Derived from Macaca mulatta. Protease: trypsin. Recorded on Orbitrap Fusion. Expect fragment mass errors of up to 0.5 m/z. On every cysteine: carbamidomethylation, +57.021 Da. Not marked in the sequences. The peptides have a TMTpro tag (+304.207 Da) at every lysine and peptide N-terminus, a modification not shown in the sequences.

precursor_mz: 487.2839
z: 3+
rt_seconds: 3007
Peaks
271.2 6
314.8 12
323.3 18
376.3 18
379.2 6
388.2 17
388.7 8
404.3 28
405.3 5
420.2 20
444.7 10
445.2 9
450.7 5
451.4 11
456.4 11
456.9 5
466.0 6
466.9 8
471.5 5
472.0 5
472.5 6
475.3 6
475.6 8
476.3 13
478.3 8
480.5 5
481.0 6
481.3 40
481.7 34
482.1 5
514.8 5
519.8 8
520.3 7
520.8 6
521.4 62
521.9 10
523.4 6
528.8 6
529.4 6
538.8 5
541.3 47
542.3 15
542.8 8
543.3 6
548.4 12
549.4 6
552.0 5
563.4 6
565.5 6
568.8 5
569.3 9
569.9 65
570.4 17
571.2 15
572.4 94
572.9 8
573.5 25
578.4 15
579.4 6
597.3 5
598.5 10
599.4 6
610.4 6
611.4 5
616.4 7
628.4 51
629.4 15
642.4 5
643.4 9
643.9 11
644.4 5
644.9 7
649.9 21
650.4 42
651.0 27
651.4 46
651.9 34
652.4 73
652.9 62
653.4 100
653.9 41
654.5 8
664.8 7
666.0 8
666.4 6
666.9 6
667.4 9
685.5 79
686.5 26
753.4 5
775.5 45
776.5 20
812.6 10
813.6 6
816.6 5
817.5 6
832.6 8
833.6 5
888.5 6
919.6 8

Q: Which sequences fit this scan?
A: APVIFSHSAAR
Reliability: secure, 99%

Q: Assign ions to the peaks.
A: 404.3 y4, 541.3 y5 +H, 271.2 y5^2, 628.4 y6 +S, 314.8 y6^2, 775.5 y7 +F, 388.2 y7^2, 888.5 y8 +I, 444.7 y8^2, 542.8 y10^2 +PV, 376.3 b1 +A, 685.5 b4 +PVI, 832.6 b5 +F, 919.6 b6 +S, 643.4 b10^2, 451.4 b6-H2O^2, 572.4 b3 or b8^2, 481.3 p-H2O^3, 405.3 y4 isotope, 542.3 y5 isotope, 629.4 y6 isotope, 686.5 b4 isotope, 776.5 y7 isotope, 833.6 b5 isotope